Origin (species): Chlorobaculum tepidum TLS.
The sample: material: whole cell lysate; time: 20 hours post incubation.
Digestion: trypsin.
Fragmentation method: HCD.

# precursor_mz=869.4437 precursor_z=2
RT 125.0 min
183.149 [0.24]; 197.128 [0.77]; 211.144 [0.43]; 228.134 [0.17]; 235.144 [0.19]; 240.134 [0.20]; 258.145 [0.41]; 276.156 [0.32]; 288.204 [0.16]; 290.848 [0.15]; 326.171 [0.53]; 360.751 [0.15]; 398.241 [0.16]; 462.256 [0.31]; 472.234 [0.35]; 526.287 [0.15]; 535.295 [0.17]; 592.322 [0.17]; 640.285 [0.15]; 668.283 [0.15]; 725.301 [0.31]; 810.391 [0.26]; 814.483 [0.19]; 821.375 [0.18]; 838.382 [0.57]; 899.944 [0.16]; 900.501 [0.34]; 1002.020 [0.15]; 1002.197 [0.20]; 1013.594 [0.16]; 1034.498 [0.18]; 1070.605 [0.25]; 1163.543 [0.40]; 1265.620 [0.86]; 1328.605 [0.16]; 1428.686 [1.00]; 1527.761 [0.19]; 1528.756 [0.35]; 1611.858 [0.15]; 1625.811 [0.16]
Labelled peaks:
258.145: y2-H2O
276.156: y2
326.171: internal-PVE
462.256: y4
526.287: internal-PVEIS
640.285: a6
668.283: b6
725.301: b7
810.391: a8
838.382: b8
900.501: y8
1013.594: y9
1034.498: b10
1070.605: y10
1163.543: b11
What it could be:
  AGWDTHGLPVEISVEK (90%)
Precursor error: -0.3 ppm
Explained intensity: 39%
Backbone bonds with an ion: 7 of 15
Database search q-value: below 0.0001
Protein's organism: Chlorobaculum tepidum
Precursor neutral mass: 1736.873 Da
Order not shown by the fragments: A1-H6, P9-V10, S13-V14, E15-K16